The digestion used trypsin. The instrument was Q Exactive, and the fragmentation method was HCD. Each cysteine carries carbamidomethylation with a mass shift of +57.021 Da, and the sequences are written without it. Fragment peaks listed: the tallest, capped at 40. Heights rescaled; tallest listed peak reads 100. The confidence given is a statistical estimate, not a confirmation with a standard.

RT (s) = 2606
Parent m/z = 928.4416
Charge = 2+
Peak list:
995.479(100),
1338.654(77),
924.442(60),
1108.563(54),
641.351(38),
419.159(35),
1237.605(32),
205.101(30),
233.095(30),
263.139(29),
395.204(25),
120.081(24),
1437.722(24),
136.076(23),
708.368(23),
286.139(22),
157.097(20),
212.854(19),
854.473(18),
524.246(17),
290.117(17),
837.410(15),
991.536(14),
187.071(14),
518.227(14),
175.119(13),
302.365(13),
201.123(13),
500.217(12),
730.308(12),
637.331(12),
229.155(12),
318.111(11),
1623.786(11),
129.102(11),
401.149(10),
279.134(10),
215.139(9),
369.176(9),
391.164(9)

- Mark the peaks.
  y9 = 995.479, y12 = 1338.654, y8 = 924.442, y10 = 1108.563, b4 = 419.159, y11 = 1237.605, a2 = 205.101, b2 = 233.095, y3 = 395.204, y13 = 1437.722, imm Y = 136.076, y6 = 708.368, internal GEV = 286.139, y4 = 524.246, b3 = 290.117, y7 = 837.410, internal GE = 187.071, b5 = 518.227, y1 = 175.119, internal VT = 201.123, b5-H2O = 500.217, b7-H2O = 730.308, y5 = 637.331, internal MGE = 318.111, y15 = 1623.786, b4-H2O = 401.149, a4 = 391.164

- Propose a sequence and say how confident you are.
  TMGEVTEIASEAIEGYR (prob. 0.99)

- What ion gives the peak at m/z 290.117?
  m/z 290.117 corresponds to b3, i.e. the first 3 residues (TMG), charge 1+.

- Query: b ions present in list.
  b2, b3, b4 and b5.

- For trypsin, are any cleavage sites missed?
  None present.